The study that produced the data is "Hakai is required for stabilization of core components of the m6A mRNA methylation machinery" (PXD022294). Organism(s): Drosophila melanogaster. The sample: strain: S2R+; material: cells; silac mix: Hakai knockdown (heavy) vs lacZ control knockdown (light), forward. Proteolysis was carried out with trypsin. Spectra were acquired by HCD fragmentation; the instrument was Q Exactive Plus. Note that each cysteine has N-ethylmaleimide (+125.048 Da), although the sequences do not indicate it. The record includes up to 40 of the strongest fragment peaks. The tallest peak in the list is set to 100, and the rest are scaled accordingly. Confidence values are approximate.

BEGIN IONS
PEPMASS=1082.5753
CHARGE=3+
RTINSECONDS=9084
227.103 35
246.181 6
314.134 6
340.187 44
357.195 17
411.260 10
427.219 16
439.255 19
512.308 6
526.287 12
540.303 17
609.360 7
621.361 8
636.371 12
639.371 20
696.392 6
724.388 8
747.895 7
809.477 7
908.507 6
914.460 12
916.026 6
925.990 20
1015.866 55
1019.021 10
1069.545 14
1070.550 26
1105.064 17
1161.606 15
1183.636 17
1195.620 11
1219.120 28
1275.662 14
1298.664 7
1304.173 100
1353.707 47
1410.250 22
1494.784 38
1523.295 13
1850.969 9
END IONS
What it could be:
* LSPELVGLDLATGEPMKPVDLGVYDNYIVK (99%)
Molecular formula: C148H237N33O46S | Error: +3.1 ppm | Intensity explained: 93% | Bond coverage: 18 of 29 | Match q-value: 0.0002 | Neutral mass: 3244.704 Da | Stretches of unproven order: L1-S2, P3-E4, G13-E14, P15-K17, P18-V19, G22-V23, Y24-D25, N26-I28, V29-K30
Peak labels: 246.18 -> y2, 636.37 -> y5, 914.46 -> y7, 1070.55 -> y9, 1183.64 -> y10, 1298.66 -> y11, 1494.78 -> y13, 747.90 -> y13++, 1850.97 -> y16, 925.99 -> y16++, 1019.02 -> y18++, 1069.55 -> y19++, 1105.06 -> y20++, 1161.61 -> y21++, 1219.12 -> y22++, 1275.66 -> y23++, 1304.17 -> y24++, 1353.71 -> y25++, 1410.25 -> y26++, 1523.30 -> y28++, 1015.87 -> y28+++, 427.22 -> b4, 540.30 -> b5, 639.37 -> b6, 696.39 -> b7, 809.48 -> b8, 621.36 -> b6-H2O, 512.31 -> a5, 227.10 -> PE internal, 314.13 -> SPE internal, 340.19 -> PEL internal, 357.20 -> PMK internal, 439.26 -> PELV internal, 609.36 -> PELVGL internal